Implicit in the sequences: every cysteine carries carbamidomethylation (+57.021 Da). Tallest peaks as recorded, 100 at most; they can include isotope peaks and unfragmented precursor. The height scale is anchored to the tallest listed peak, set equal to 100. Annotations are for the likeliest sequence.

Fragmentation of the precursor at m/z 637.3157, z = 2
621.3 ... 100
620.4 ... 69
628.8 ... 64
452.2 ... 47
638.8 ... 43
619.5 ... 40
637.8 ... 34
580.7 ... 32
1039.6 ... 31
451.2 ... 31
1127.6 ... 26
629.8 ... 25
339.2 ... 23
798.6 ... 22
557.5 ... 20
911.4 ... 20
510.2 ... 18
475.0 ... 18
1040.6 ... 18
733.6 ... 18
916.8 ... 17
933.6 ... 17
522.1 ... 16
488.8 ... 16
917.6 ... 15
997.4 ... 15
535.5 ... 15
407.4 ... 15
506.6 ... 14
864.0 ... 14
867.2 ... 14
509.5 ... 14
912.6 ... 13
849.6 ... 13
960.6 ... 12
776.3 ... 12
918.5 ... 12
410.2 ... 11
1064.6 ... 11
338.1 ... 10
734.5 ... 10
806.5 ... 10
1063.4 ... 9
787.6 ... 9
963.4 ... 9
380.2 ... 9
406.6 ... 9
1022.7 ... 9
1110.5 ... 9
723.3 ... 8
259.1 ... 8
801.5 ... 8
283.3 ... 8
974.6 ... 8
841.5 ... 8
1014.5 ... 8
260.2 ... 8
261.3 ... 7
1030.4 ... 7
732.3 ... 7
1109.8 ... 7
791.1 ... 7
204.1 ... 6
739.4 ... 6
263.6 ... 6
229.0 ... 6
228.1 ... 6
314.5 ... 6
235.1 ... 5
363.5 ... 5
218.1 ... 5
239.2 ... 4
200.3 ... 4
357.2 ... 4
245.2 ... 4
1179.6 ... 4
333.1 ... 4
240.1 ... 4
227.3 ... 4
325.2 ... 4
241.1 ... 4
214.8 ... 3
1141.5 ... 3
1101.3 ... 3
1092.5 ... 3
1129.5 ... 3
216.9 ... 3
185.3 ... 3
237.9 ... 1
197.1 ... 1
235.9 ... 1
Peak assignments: b2 at 235.1; y3 at 407.4; y4 at 535.5; precursor-H2O^2 at 628.8; b6 at 739.4; y7 at 911.4; b8-NH3 at 997.4; b8 at 1014.5; y8 at 1039.6; y8 isotope at 1040.6; b9-NH3 at 1110.5; b9 at 1127.6
Leading candidate: SM[Oxidation]QNYVQFLK (prob. 99%)
Mods: oxidation on M2 | Chemical formula: C57H88N14O17S | Monoisotopic mass: 1272.6173 Da | Error: -0.3 ppm | Explained intensity: 18% | Backbone bonds with an ion: 6 of 9 | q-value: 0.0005 | Protein: Outer dense fiber protein 2 (ODF2, Q5BJF6) | Residues: 792-801 | Taxon: Homo sapiens | Stretches of unproven order: S1-M2, N4-V6

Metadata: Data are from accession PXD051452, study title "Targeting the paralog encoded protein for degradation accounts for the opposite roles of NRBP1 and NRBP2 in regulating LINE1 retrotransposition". Organism of origin: Homo sapiens. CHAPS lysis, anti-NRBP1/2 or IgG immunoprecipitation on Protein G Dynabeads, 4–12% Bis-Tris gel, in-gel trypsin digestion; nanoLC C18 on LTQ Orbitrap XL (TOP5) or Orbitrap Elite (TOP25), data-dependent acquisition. Conditions of this sample: strain: MCF-7; material: cells; extract: immunoprecipitate, in-gel trypsin digest. Proteolysis was carried out with trypsin. Fragments were measured at unit resolution, so match them within 0.5 m/z.